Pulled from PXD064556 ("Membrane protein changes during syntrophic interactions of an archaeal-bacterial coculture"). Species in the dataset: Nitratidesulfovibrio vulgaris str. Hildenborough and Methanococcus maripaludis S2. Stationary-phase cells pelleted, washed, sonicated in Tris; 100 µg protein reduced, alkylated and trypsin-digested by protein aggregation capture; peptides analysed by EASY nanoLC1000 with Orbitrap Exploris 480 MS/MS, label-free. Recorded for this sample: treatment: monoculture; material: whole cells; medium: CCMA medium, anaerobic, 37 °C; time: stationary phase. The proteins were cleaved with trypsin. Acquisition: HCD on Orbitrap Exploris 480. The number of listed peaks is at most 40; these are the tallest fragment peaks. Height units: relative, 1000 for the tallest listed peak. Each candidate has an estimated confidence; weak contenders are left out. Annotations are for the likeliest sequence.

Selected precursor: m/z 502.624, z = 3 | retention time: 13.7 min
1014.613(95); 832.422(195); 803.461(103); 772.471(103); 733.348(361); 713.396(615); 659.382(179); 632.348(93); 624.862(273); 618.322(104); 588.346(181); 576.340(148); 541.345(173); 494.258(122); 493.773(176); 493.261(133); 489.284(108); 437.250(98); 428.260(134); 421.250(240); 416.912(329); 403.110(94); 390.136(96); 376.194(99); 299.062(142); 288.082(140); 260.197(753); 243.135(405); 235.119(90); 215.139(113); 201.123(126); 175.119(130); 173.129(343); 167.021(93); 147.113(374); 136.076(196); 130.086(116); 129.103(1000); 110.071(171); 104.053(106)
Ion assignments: y11^3 (416.91), y11^2 (624.86), y5 (588.35), y6 (659.38), immonium H (110.07), y10^2 (576.34), y1 (175.12), y7 (772.47), y9 (1014.61)
Proposed sequence: SGLPHNKLATQIAR, good, 90%
Formula: C65H112N22O19; Share of listed intensity explained: 19%; Source protein: A-type ATP synthase subunit B (atpB, Q6LYE6); Position in protein: 158-171; Taxon: Methanococcus maripaludis; Measured neutral mass: 1504.850 Da; Residues whose order the peaks leave open: S1-L3, N6-K7, T10-A13